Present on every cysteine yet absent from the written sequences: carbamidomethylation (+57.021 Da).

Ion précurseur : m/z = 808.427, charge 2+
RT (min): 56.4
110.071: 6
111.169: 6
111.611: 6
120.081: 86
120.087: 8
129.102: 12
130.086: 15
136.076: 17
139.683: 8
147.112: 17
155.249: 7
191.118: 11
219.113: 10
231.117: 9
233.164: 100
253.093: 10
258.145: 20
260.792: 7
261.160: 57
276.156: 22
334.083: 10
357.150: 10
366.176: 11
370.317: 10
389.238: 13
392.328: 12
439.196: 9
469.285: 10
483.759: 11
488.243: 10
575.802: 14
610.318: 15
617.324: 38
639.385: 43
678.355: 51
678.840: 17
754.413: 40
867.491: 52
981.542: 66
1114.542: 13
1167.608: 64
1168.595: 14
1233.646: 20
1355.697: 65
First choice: LFSTWNLDHIIEK
Confidence: high
Modifications: none
Formula: C76H114N18O21
Theoretical neutral mass: 1614.8406 Da
Source protein: DNA fragmentation factor subunit beta (DFFB, O76075)
Residues: 252-264
Species: Homo sapiens
Measured neutral mass: 1614.839 Da
Stretches of unproven order: L1-F2, S3-T4
Labelled peaks: y1 147.112; y2 276.156; y3 389.238; y5 639.385; y6 754.413; y7 867.491; y8 981.542; y9 1167.608; y11 1355.697; y11^2 678.355; b2 261.160; b9 1114.542; y1-H2O 129.102; y1-NH3 130.086; y2-H2O 258.145; y9-NH3^2 575.802; a2 233.164; internal-DH 253.093; internal-LDH 366.176; imm. H 110.071; imm. F 120.081

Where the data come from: The origin of the sample is Homo sapiens. Ions fragmented via HCD.